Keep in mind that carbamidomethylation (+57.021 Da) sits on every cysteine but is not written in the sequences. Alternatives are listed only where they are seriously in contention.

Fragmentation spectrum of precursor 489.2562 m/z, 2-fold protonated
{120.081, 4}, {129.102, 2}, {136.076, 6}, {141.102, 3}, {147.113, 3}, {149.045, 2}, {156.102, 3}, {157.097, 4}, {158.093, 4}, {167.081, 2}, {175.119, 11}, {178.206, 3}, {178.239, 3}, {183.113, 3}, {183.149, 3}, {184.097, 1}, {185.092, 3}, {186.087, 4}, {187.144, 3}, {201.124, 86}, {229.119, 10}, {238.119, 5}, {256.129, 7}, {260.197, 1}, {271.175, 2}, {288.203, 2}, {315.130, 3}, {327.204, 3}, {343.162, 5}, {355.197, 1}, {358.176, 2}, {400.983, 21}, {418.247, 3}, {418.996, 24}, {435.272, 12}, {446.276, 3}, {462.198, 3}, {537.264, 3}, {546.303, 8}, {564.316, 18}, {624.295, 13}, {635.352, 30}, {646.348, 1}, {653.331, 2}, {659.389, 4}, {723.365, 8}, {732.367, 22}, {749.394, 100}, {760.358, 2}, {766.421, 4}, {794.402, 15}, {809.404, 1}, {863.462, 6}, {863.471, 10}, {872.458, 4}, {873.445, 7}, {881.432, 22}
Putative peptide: DINAEFIR
Posterior probability: 0.99
Also possible: nothing close
Mods: none | Chemical formula: C43H68N12O14 | Calculated mass: 976.4978 Da | Backbone bonds with an ion: 6 of 7 | Protein match: Spectrin beta chain, non-erythrocytic 1 isoform X1 (LOC113507246, A0A7E5WZP3) | Location: 3959-3966 | Protein's organism: Trichoplusia ni
Peak identities: y1 at 175.119, y2 at 288.203, y3 at 435.272, y4 at 564.316, y5 at 635.352, y6 at 749.394, b2 at 229.119, b3 at 343.162, y1-NH3 at 158.093, y2-NH3 at 271.175, y3-NH3 at 418.247, y4-H2O at 546.303, y6-NH3 at 732.367, a2 at 201.124, int(NA) at 186.087, int(NAE) at 315.130, int(NAEF) at 462.198, imm(F) at 120.081

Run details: Species listed for the study: Spodoptera frugiperda and Trichoplusia ni. Sample details: strain: High Five; material: cells; extract: tryptic peptides, high pH reversed-phase prefractionated; method: MaxQuant Andromeda peak list, HCD FTMS. Proteins were subjected to digestion with trypsin. These are deconvoluted peaks, so an ion of higher charge, the precursor included, can appear at its 1+ m/z.